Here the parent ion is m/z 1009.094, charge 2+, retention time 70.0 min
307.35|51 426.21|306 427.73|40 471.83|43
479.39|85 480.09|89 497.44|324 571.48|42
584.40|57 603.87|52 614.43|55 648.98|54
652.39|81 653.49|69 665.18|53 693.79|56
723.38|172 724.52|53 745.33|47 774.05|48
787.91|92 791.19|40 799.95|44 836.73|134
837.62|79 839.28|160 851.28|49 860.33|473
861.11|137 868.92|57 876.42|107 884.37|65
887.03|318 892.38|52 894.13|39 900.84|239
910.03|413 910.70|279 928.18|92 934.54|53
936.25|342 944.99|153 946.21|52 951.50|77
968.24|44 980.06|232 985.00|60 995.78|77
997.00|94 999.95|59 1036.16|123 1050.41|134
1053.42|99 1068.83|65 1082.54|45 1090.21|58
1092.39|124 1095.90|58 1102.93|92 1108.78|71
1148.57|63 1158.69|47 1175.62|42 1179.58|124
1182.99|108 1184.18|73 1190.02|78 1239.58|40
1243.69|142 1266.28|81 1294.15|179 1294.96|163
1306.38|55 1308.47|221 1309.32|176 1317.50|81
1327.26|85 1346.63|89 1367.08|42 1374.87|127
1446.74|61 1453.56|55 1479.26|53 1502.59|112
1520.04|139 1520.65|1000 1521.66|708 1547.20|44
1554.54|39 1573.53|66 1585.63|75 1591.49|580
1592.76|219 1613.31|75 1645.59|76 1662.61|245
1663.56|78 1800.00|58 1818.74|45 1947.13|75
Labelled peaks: 652.39 is y6+ | 723.38 is y7+ +A | 1179.58 is y11+ | 1308.47 is y12+ +E | 1520.65 is y14+ +PD | 1591.49 is y15+ +A | 860.33 is y16++ +K | 1818.74 is y17+ +V | 910.03 is y17++ | 497.44 is b5+ | 1662.61 is b16+ | 1800.00 is b17+ +H | 936.25 is b18++ +A | 1502.59 is y14-H2O+ | 480.09 is b5-NH3+ | 426.21 is b4+ or y4+ | 900.84 is y17-H2O++ or b17++ | 1050.41 is y10+ or b10-H2O+ | 999.95 is prec-H2O++ | 724.52 is y7+ isotope | 1309.32 is y12+ isotope | 1521.66 is y14+ isotope | 1663.56 is b16+ isotope
First choice: VVVKAPDEETLIALLAHAK
Confidence: near certain
Theoretical neutral mass: 2016.1619 Da
Protein's organism: Homo sapiens
Observed mass: 2016.173 Da
Stretches of unproven order: P6-D7, E9-I12, L14-A16

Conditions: The analysed material came from Homo sapiens. Experimental condition: material: cultured cells; health: colorectal cancer; mixed cell lines: SW480 (non-metastatic) and SW620 (metastatic). The protease used was trypsin. Instrument for these spectra: LTQ Orbitrap Velos. The fragment scans are low resolution (about ±0.5 m/z).